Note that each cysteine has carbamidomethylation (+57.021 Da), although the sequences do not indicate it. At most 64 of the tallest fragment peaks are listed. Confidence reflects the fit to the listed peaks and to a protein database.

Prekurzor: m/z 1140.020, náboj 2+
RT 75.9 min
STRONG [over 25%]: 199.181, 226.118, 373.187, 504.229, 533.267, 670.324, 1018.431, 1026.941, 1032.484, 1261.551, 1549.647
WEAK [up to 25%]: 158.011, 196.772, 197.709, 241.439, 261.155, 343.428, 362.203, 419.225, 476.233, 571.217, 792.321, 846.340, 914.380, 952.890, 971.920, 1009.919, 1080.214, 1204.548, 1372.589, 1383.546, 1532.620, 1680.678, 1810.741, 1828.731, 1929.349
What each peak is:
261.155: y3 +GGK
362.203: y4 +T
419.225: y5 +G
533.267: y6 +N
670.324: y7 +H
1032.484: y10 +FTN
1204.548: y12 +GD
1261.551: y13 +G
1549.647: y15 +CQ
1680.678: y16 +M
914.380: y17^2 +F
1026.941: y19^2 +PQ
1372.589: y14-NH3
1532.620: y15-NH3
1810.741: y17-NH3
1018.431: y19-NH3^2
199.181: a2
226.118: internal PQ
373.187: internal PQF
504.229: internal PQFM
792.321: internal PQFMCQ
Assignment: IIPQFMCQGGDFTNHNGTGGK - 99%
Cleavages seen: 12 of 20
Measured neutral mass: 2278.025 Da
Stretches of unproven order: P3-Q4, C7-Q8, G10-D11, F12-N14, G19-K21

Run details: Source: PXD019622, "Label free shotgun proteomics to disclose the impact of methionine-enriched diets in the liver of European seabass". Taxonomy: Dicentrarchus labrax. Recorded for this sample: material: liver; time: 85 days of feeding. The peptides come from proteins digested with trypsin. Spectra were acquired on Q Exactive.